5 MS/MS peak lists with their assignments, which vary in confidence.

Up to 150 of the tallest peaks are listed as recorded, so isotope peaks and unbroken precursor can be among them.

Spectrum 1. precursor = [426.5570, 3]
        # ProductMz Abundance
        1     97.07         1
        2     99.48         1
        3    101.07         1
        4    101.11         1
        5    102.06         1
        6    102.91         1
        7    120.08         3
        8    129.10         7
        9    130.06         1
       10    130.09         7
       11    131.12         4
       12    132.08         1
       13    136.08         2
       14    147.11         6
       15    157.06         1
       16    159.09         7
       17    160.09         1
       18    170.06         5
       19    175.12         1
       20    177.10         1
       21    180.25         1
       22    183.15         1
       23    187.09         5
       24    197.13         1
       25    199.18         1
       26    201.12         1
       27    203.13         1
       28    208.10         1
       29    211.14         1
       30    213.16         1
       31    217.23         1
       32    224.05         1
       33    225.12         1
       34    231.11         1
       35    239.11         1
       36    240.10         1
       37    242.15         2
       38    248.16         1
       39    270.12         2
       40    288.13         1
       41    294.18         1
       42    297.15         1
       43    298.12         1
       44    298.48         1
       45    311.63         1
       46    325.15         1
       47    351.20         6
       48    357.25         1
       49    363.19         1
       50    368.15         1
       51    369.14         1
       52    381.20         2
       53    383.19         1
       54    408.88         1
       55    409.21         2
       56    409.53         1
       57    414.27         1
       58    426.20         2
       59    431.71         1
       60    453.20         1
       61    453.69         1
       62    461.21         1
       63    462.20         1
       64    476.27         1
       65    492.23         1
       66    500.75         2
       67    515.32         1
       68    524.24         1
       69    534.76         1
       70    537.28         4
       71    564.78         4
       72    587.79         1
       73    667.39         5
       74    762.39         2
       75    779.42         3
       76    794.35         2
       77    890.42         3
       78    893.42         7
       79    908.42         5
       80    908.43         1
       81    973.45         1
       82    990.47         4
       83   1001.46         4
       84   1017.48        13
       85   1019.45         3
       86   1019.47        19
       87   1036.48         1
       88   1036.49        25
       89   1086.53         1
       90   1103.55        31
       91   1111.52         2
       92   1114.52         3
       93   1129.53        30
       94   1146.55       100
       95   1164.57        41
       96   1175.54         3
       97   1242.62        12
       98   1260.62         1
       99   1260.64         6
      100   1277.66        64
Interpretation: unknown

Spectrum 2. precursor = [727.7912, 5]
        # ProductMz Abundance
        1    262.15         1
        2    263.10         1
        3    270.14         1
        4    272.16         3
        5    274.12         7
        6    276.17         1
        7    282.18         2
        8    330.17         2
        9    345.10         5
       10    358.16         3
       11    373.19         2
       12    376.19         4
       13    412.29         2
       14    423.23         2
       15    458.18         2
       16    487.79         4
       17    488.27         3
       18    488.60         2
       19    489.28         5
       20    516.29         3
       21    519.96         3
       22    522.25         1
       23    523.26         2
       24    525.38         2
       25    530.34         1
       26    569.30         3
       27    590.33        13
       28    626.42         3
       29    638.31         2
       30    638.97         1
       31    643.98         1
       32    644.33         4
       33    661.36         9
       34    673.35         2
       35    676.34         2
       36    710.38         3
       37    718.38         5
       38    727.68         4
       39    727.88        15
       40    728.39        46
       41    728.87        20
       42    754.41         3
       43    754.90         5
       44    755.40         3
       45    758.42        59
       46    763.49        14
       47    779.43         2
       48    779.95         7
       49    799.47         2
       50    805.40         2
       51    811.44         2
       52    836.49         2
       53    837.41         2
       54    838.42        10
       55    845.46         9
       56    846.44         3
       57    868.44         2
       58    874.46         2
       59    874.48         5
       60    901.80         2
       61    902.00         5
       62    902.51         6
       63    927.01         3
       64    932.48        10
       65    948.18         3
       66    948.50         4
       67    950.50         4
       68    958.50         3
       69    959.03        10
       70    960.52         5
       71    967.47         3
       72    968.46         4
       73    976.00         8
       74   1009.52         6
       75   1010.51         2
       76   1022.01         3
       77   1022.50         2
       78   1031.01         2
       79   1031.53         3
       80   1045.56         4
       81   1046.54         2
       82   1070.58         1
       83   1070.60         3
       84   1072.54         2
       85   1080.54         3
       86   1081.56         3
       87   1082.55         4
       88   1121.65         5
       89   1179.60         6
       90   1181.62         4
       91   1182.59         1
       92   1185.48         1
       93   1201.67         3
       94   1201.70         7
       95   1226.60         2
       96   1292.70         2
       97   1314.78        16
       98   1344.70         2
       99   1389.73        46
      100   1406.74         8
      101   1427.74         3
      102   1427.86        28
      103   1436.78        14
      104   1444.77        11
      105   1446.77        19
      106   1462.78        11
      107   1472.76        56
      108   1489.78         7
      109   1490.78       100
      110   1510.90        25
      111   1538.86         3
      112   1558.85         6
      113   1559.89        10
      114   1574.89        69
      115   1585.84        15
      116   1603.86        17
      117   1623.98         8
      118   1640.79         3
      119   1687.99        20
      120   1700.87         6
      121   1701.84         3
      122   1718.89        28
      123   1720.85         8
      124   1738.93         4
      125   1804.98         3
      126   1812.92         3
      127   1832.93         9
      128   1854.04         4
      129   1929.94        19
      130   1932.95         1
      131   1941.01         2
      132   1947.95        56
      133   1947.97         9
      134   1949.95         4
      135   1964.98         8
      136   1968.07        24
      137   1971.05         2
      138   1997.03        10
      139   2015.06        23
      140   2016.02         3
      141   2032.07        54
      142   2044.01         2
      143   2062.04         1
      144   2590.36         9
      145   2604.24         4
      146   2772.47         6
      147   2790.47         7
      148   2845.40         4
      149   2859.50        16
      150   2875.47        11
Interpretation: none found

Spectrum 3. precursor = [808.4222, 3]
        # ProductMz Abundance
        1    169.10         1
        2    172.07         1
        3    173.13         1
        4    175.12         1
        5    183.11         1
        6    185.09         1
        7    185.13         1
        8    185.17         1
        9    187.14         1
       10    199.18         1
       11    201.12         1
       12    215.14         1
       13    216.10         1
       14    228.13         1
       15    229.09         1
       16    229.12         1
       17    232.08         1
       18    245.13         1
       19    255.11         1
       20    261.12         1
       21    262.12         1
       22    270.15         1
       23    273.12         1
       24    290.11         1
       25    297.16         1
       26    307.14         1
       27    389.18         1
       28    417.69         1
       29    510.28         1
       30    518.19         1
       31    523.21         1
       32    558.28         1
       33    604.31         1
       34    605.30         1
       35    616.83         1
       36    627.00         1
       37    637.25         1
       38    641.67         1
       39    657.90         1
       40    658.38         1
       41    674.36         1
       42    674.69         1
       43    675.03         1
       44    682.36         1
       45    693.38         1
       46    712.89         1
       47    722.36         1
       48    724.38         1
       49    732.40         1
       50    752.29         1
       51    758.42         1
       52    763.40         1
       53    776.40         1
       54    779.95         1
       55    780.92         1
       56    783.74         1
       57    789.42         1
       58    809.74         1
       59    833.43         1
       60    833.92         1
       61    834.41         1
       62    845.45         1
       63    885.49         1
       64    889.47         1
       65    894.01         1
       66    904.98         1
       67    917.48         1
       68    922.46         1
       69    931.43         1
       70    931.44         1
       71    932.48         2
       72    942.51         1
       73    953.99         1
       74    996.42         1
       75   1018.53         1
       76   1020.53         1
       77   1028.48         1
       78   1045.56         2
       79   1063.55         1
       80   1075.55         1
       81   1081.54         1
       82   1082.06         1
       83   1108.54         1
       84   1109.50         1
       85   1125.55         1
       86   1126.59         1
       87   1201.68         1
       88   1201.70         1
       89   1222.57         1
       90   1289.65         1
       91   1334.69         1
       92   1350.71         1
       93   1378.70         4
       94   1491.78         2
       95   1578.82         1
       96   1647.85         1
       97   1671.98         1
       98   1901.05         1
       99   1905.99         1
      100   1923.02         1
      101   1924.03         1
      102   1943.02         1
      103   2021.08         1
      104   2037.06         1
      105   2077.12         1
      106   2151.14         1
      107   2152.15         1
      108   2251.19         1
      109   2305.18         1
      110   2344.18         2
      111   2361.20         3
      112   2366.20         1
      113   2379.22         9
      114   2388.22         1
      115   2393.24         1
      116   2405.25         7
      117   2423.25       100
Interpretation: not identified

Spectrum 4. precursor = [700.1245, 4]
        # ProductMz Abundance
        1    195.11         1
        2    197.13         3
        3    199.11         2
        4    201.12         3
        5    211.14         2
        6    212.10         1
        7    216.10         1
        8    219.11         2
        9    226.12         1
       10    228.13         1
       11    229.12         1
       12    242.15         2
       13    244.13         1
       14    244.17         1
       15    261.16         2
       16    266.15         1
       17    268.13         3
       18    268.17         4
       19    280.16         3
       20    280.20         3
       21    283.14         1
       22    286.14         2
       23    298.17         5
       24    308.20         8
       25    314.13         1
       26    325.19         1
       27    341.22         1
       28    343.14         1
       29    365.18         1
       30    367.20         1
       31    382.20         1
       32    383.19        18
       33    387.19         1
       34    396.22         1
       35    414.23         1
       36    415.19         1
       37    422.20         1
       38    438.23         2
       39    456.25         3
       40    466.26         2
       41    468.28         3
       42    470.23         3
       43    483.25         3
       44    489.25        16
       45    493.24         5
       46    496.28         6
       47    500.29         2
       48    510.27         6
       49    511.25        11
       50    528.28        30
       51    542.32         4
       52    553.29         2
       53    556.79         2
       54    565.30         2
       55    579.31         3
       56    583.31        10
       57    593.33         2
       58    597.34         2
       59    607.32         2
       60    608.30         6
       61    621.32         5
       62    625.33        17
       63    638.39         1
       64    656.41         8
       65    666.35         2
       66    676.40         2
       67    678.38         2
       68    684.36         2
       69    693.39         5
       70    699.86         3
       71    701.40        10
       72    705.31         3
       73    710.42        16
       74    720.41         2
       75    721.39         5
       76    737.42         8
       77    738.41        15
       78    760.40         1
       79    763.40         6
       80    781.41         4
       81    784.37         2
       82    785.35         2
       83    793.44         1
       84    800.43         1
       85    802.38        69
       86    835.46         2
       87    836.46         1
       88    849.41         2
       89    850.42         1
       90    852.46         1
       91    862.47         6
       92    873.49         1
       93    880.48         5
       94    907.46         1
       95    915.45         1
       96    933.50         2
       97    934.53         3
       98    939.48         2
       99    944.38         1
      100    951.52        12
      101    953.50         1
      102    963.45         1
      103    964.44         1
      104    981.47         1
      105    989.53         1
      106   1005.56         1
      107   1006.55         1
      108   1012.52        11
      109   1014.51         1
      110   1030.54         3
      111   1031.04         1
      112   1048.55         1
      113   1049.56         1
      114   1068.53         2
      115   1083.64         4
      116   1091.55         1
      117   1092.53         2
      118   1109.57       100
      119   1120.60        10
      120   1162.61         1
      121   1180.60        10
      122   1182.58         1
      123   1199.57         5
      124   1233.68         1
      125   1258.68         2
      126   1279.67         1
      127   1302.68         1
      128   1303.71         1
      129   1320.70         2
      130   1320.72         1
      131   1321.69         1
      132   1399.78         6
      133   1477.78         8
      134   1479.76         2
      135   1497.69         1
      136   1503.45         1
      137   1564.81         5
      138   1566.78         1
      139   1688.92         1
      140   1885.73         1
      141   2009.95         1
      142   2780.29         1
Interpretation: IGAATNPIPVADISPTVAPPIPSEPMNK
Certainty: high
Identified fragments: 1109.57 = y10, 802.38 = y7, 528.28 = b6, 383.19 = int PVAD, 625.33 = b7, 710.42 = a8, 489.25 = y4, 738.41 = b8, 511.25 = b6-NH3, 1012.52 = y9, 1120.60 = b12, 583.31 = int PVADIS, 1180.60 = y11, 1477.78 = y14, 308.20 = int PIP, 510.27 = b6-H2O, 496.28 = int PVADI, 608.30 = b7-NH3, 1564.81 = y15, 621.32 = int PPIPSE, 721.39 = b8-NH3, 298.17 = int ISP, 268.17 = int PVA, 280.16 = int ISP-H2O, 201.12 = int IS, 1030.54 = y20++, 934.53 = b10, 705.31 = y6, 197.13 = int PV, 261.16 = y2, 500.29 = a6, 286.14 = int VAD, 607.32 = b7-H2O, 785.35 = y7-NH3, 835.46 = b9, 784.37 = y7-H2O, 720.41 = b8-H2O, 597.34 = a7, 211.14 = int PI, 199.11 = int PT, 1092.53 = y10-NH3, 242.15 = b3, 593.33 = int PIPVAD, 325.19 = int NPI, 915.45 = y8, 1320.72 = b14, 1233.68 = b13, 1091.55 = y10-H2O, 387.19 = int ADIS, 266.15 = int APP, 314.13 = int PSE, 1005.56 = b11, 396.22 = b5-H2O, 414.23 = b5, 343.14 = int PMN, 195.11 = int PP, 216.10 = int TN, 1279.67 = y12, 229.12 = int DI, 244.13 = y2-NH3, 1031.04 = y20++ M+1, 1688.92 = b18, 212.10 = int NP

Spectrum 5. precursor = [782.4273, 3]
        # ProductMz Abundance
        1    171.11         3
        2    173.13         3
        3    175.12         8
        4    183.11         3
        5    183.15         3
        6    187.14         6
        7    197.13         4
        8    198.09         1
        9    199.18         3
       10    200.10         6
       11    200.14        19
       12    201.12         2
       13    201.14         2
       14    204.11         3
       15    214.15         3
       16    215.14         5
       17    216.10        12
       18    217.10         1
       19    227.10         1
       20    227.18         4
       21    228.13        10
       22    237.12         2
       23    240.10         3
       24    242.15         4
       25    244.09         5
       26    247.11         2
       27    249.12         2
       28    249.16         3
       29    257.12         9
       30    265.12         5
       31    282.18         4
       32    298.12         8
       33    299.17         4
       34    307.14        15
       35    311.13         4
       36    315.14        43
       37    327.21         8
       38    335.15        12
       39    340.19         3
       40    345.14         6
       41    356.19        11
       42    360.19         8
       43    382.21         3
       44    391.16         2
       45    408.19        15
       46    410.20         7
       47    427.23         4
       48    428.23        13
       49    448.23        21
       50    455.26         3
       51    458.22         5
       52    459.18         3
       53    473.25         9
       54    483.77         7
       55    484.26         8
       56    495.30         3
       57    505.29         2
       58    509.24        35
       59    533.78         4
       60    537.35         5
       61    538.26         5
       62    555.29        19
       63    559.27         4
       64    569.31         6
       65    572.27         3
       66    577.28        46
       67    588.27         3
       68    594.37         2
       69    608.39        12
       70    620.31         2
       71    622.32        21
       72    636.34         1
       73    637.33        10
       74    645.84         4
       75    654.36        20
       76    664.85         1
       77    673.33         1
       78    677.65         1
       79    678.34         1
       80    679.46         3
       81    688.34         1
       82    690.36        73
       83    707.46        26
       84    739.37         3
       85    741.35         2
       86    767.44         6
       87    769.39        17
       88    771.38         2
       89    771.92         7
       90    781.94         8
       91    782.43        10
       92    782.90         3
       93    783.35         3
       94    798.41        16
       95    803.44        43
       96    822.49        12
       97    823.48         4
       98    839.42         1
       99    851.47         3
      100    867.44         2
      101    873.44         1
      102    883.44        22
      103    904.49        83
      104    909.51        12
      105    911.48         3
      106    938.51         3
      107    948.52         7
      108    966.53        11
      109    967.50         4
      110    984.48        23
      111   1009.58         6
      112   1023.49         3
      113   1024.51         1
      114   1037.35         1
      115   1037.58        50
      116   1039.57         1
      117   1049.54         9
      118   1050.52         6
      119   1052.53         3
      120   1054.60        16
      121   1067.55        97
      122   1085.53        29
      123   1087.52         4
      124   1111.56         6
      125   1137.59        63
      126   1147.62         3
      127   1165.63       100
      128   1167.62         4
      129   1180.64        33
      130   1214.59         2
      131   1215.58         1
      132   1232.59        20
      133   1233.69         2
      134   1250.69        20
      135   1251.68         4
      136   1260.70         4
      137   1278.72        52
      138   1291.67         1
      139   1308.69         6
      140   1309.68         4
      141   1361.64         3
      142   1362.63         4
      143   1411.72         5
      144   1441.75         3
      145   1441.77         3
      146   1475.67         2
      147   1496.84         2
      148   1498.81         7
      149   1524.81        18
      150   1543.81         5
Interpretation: IGRPIAVDSGAQLYTILELC[Carbamidomethyl]R
Certainty: high
Identified fragments: 1165.63 = b12, 1067.55 = y8, 904.49 = y7, 690.36 = y5, 1278.72 = b13, 1037.58 = b11, 577.28 = y4, 803.44 = y6, 1180.64 = y9, 707.46 = b7, 448.23 = y3, 1524.81 = b15-H2O, 608.39 = b6, 822.49 = b8, 335.15 = y2, 909.51 = b9, 216.10 = int SGA, 966.53 = b10, 782.43 = precursor+++, 1049.54 = y8-H2O, 257.12 = int GAQ, 327.21 = b3, 175.12 = y1, 483.77 = b10++, 948.52 = b10-H2O, 771.92 = b15++, 200.10 = int AQ, 187.14 = int TI-CO, 1009.58 = a11, 1308.69 = y10, 1050.52 = y8-NH3, 537.35 = b5, 215.14 = int TI, 265.12 = int YT, 559.27 = y4-H2O, 1260.70 = b13-H2O, 197.13 = int TI-H2O, 242.15 = int QL, 227.18 = int IL, 645.84 = y10-H2O++, 282.18 = int PIA, 679.46 = a7, 455.26 = b9++, 199.18 = int IL-CO, 1441.77 = b14, 171.11 = b2, 214.15 = int QL-CO, 1147.62 = b12-H2O, 247.11 = int YT-H2O, 237.12 = int YT-CO, 1291.67 = y10-NH3, 217.10 = int SGA M+1, 673.33 = y5-NH3, 198.09 = int SGA-H2O

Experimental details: The origin of the sample is Arabidopsis thaliana. Proximity labeling (TurboID) was used to identify proteins near the glutaredoxin-like protein ROXY9/CEPD in Arabidopsis roots, to understand how CEPDs activate nitrogen starvation response genes through TGA1/TGA4 transcription factors. Roots from UBQ10:HA2-TurboID-ROXY9 lines (cepd quadruple mutant background) and a UBQ10:HA2-TurboID control line, grown under full-nutrition or full-to-low nitrogen transfer regimes, were biotin-labeled in 4 independent experiments. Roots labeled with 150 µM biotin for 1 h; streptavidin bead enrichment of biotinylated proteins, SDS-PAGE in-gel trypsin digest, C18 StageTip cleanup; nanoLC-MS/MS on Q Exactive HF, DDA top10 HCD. The proteins were cleaved with trypsin. Spectra from Q Exactive HF. The software merged each recognised isotope cluster into one peak at charge 1.